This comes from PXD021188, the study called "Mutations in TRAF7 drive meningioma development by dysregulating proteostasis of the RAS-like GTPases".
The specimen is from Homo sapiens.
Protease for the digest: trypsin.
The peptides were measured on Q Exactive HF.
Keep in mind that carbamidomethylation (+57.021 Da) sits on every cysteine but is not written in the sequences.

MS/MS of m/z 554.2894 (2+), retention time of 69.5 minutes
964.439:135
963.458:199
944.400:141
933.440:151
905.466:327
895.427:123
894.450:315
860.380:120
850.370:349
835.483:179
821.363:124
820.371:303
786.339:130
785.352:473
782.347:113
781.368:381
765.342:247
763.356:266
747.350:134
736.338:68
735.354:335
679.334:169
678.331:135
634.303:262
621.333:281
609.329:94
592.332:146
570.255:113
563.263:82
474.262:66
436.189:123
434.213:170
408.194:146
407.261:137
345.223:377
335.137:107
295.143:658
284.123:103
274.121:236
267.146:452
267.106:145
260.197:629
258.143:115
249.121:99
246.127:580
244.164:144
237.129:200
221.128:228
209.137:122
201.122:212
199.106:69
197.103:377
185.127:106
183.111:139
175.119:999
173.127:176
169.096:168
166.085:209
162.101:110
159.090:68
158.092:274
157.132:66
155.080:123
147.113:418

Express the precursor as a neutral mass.
1106.564 Da = 2 × (m/z − 1.00728).

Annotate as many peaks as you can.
{"y1": 175.12, "y6": 781.37, "y3": 345.22, "b2-NH3": 197.10, "a6": 735.35, "y7": 894.45, "b7": 820.37, "y5": 621.33, "y1-NH3": 158.09, "b6": 763.36, "b5": 634.30, "y4": 474.26}

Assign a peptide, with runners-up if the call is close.
GRLCFEGLR
Reliability: 99%

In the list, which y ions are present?
y1, y3, y4, y5, y6 and y7.

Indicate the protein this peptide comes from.
Plectin (PLEC, Q15149), residues 3107 to 3115.

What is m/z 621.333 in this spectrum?
The annotation at m/z 621.333 is y5, which stands for the last 5 residues (FEGLR), charge 1+.